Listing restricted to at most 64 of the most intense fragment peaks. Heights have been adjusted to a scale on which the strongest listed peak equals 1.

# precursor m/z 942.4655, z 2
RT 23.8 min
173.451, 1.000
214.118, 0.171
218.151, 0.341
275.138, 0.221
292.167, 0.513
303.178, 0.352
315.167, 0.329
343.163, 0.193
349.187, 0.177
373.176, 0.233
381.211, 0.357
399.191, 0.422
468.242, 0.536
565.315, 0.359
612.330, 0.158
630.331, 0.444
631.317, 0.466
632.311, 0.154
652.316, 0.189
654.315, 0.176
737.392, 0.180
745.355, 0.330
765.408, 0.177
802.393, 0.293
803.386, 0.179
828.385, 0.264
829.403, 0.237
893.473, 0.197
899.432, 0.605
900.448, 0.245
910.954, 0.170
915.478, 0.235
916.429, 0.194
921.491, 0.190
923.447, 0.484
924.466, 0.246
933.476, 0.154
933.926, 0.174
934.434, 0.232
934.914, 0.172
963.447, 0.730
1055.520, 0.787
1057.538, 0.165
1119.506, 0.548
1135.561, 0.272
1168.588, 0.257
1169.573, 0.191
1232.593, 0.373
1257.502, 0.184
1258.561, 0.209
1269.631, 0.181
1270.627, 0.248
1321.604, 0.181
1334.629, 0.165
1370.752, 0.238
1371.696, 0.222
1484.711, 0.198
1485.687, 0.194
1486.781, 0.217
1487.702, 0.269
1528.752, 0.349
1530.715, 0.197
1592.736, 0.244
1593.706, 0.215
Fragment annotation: y_2 = 218.151 | b_2-NH3 = 275.138 | b_2 = 292.167 | b_3 = 349.187 | y_3 = 381.211 | y_4 = 468.242 | y_5 = 631.317 | y_6 = 745.355 | b_7 = 765.408 | y_7-CH4SO = 828.385 | b_9 = 921.491 | prec-H2O 2+ = 933.476 | y_10 = 1119.506 | y_11-CH4SO = 1168.588 | y_11 = 1232.593 | b_14-H2O = 1485.687 | y_15-CH4SO = 1528.752 | y_15 = 1592.736
Proposed peptide: YKGTTTLGVAM(ox)NYSYAK
Certainty: high
Competing matches: -
Modified residues: oxidation on M11
Formula: C84H130N20O27S
Precursor mass error: +1.6 ppm
Share of listed intensity explained: 31%
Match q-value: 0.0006
From protein: Autotransporter beta-domain protein (HMPREF0397_2106, D5RFX1)
Location: 154-170
Neutral mass: 1882.916 Da
Order not fixed by the main ion series: Y1-K2, G8-V9, A10-M11, A16-K17

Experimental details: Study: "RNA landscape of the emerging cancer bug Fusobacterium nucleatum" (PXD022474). Species sampled: Fusobacterium nucleatum subsp. nucleatum ATCC 23726. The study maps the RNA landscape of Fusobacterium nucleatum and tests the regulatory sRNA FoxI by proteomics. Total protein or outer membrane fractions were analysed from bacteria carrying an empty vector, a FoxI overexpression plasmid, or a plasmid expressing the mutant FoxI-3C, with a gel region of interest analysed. Sample details: strain: ATCC 23726. Digestion: trypsin. Instrument: Orbitrap Fusion; fragmentation: HCD.